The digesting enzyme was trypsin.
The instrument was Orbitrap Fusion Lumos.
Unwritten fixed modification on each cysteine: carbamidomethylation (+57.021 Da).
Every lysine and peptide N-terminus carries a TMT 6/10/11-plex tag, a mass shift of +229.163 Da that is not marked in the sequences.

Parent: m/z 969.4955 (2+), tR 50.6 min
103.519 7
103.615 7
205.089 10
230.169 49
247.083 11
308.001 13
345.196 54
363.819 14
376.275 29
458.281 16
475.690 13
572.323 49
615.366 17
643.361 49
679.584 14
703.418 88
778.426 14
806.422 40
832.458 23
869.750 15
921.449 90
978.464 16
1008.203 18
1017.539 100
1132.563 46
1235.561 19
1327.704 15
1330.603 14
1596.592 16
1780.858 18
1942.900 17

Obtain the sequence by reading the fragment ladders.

The uncharged mass of the precursor at m/z 969.4955 (2+) is 1936.976 Da.

The y series is read from the C-terminus and starts from water plus a proton (19.018):
y1 376.275: +357.257 = K(+229.16)
y ion 703.418: +327.143 = a stretch of undetermined residues
y ion 832.458: +129.040 = E
y ion 1017.539: +185.081 = possibly A + N, or G + Q (order not shown)
y ion 1132.563: +115.024 = perhaps D
How far from the last y ion to MH+? 805.42 = a stretch of undetermined residues

b series, N-terminal end first, starting from the mass of a proton (1.007):
b1 345.196: +344.189 = D with the terminal +229.16
b2 458.281: +113.085 = L/I
b3 572.323: +114.042 = N
b4 643.361: +71.038 = A
b5 806.422: +163.061 = Y
b6 921.449: +115.027 = perhaps D
b7 978.464: +57.015 = G
b9 1235.561: +257.097 = possibly A + W, or C(+57.02) + P, or E + Q (order not shown)

The complement of y 832.458 lies 128.07 from b 978.464: Q

Reading, N- to C-terminus: DLNAY[gap 115.027]GQE[gap 327.143]K (unresolved stretches are given as masses). Any L could be I.

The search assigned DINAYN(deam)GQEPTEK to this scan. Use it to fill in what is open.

N(deam) weighs 115.027, for the gap of 115.027.
PTE weighs 327.143, for the gap of 327.143.
The peptide's calculated mass is 1936.978 Da.

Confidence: almost certain
Peak identities: 230.169 (tag ion); 345.196 (b1+); 376.275 (y1+); 458.281 (b2+); 572.323 (b3+); 615.366 (a4+); 643.361 (b4+); 703.418 (y4+); 778.426 (a5+); 806.422 (b5+); 832.458 (y5+); 921.449 (b6+); 978.464 (b7+); 1017.539 (y7+); 1132.563 (y8+); 1235.561 (b9+)